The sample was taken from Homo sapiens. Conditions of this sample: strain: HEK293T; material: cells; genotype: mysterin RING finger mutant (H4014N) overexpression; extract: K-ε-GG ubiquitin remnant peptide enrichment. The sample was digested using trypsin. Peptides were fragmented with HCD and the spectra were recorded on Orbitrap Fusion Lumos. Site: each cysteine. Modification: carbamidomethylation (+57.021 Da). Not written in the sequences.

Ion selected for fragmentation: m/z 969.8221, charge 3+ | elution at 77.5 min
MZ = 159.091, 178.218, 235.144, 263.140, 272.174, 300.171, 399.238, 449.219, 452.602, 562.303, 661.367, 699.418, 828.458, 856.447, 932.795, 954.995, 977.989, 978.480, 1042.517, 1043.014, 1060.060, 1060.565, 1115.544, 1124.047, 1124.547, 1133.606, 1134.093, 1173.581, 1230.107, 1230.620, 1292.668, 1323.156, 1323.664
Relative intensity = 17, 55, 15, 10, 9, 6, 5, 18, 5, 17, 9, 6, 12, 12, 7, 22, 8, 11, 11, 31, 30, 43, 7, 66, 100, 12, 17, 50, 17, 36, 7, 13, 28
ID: YVWLVYEQDRPLK[+114.0429]CDEPILSNR
Confidence: 90%
Modified residues: a diglycine remnant of ubiquitin on K13; Formula: C130H199N35O39S; Precursor mass error: +2.0 ppm; Intensity explained: 61%; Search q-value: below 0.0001; Source protein: Phosphatidylethanolamine-binding protein 1 (PEBP1, P30086); Residues: 120-141; Organism: Homo sapiens; Measured neutral mass: 2906.444 Da
Fragment assignments:
159.09 W immonium
235.14 a2+
263.14 b2+
272.17 WL-CO internal
300.17 WL internal
399.24 VWL internal
449.22 b3+
562.30 b4+
661.37 b5+
699.42 y6+
828.46 y7+
856.45 y13++
977.99 y15++
1042.52 y16++
1115.54 y17-NH3++
1124.05 y17++
1124.55 y17++ 13C
1173.58 y18++
1230.11 y19++
1323.16 y20++
1323.66 y20++ 13C